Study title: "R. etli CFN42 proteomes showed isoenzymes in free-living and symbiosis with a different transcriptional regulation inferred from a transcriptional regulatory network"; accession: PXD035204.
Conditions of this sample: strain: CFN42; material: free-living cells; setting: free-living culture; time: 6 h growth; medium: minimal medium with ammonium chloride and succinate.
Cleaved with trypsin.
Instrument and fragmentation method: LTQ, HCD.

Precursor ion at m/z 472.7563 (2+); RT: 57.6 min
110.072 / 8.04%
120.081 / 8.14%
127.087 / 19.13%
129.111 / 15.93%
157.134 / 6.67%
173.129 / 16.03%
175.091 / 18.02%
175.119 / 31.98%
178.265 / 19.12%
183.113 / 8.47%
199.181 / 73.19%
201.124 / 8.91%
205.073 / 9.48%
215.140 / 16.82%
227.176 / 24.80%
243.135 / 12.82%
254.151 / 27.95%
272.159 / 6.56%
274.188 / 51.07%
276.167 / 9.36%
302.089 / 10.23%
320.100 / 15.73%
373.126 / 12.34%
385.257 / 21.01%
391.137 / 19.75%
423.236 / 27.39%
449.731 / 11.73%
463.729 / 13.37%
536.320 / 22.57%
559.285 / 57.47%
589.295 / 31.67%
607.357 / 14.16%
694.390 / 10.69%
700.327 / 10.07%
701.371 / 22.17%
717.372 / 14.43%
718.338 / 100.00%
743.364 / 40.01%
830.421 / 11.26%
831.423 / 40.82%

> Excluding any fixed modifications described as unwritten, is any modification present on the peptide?
No, none.

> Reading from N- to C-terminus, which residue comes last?
It is arginine (R).

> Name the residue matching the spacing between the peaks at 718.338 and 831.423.
gap=113.085; residue=leucine or isoleucine (L/I); residue mass=113.084

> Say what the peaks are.
175.119	y1 +R
274.188	y2 +V
589.295	y5 +AED
718.338	y6 +E
831.423	y7 +L
227.176	b2 +IL
700.327	y6-H2O
199.181	a2
215.140	int. LE-CO
243.135	int. LE

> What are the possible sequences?
#1 ILEAEDVR 99%

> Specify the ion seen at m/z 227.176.
At m/z 227.176 the ion is b2, which denotes the first 2 residues (IL), charge 1+.